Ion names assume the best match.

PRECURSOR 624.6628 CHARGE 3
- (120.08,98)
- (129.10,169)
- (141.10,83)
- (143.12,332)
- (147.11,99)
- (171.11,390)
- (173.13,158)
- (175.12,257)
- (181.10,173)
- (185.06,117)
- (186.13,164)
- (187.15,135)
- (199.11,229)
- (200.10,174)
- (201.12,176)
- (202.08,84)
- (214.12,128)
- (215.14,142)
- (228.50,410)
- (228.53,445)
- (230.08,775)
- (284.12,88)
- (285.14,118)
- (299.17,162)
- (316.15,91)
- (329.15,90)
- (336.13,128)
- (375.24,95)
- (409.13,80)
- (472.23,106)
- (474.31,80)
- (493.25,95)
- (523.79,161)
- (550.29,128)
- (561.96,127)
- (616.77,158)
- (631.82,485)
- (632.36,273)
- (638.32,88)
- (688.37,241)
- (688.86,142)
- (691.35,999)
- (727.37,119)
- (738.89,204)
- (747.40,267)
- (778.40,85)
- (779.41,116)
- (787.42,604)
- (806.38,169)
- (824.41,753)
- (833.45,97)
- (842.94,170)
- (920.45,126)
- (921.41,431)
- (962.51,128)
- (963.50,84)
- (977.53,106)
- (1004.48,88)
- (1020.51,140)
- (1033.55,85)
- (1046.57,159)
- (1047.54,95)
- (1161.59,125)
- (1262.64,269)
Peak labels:
ion	m/z
y1	175.12
y3	375.24
y4	474.31
y7	747.40
y9	1046.57
y9^2	523.79
y10	1161.59
y11	1262.64
y11^2	631.82
y12^2	688.37
y13^2	738.89
y14^2	787.42
b2	171.11
b3	299.17
y14-18^2	778.40
y15-17^2	842.94
a2	143.12
Interpretation: VAQPTITDNK(+57.02)DGTVTVR
How sure: 70%
Could also be: none
Neutral mass: 1870.967 Da

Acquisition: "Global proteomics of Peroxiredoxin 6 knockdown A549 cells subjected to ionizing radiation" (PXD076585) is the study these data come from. The sample was sourced from Homo sapiens. The sample: strain: A549; material: cells. Protease for the digest: trypsin. Note that the data were acquired on Orbitrap Exploris 480 with HCD fragmentation.